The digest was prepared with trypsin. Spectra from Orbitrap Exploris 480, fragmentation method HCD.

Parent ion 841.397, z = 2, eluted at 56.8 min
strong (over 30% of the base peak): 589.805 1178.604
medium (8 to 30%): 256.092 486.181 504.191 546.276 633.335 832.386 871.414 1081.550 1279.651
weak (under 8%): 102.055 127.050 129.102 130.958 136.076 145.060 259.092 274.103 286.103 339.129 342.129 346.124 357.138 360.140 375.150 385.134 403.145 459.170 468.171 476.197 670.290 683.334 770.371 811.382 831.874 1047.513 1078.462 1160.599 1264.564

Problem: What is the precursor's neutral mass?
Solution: Computed: 1680.779 Da. Method: (m/z − 1.00728) × 2.

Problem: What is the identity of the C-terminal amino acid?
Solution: It is leucine or isoleucine (L/I).

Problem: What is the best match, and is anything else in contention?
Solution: GSEETPPITSHPESTI
Match confidence: very strong

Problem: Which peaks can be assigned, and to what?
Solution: 1178.604 [y11], 589.805 [y11++], 1081.550 [y10], 504.191 [b5], 486.181 [b5-H2O], 633.335 [internal PPITSH], 1279.651 [y12], 871.414 [y8], 256.092 [b3-H2O], 832.386 [precursor-H2O++], 546.276 [y5], 259.092 [internal EE], 403.145 [b4], 360.140 [internal EET], 102.055 [imm. E], 342.129 [internal EET-H2O], 127.050 [b2-H2O], 476.197 [a5], 274.103 [b3], 375.150 [a4], 770.371 [y7], 385.134 [b4-H2O], 1160.599 [y11-H2O], 145.060 [b2], 683.334 [y6], 346.124 [internal SEE], 811.382 [b8]

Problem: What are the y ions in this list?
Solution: y5, y6, y7, y8, y10, y11 and y12.

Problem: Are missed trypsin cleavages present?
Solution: None were missed.

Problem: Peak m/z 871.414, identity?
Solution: Identity of m/z 871.414: y8 - the last 8 residues (TSHPESTI), charge 1+.